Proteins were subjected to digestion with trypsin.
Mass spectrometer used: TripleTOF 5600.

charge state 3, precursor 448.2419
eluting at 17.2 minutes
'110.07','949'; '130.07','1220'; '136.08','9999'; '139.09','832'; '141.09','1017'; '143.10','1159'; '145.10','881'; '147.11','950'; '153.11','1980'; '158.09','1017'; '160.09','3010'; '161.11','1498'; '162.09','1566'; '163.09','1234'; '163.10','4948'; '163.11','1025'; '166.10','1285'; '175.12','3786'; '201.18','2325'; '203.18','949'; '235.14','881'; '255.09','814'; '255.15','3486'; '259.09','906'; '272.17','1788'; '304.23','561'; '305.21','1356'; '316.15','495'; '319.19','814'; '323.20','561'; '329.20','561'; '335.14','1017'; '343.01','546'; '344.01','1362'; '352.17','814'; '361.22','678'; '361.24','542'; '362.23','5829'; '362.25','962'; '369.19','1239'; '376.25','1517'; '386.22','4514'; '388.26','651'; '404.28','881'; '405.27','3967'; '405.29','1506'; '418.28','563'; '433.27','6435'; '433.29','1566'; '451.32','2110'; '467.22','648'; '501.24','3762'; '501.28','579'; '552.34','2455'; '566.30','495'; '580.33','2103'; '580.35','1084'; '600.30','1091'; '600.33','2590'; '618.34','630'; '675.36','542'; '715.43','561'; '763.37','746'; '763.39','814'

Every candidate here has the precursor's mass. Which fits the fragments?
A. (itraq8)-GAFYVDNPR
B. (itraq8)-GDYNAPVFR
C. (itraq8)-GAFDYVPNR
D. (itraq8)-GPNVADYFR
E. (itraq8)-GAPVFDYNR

A. Number of matched b and y ions: 9 for A, 2 for B, 6 for C, 2 for D and 3 for E.

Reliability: 90%
Labelled peaks:
  136.08 Y immonium
  158.09 y1-NH3
  175.12 y1
  255.15 y2-NH3
  272.17 y2
  362.23 b1
  369.19 y3-NH3
  386.22 y3
  405.27 a2
  433.27 b2
  501.24 y4
  552.34 a3
  580.33 b3
  600.30 y5
  763.37 y6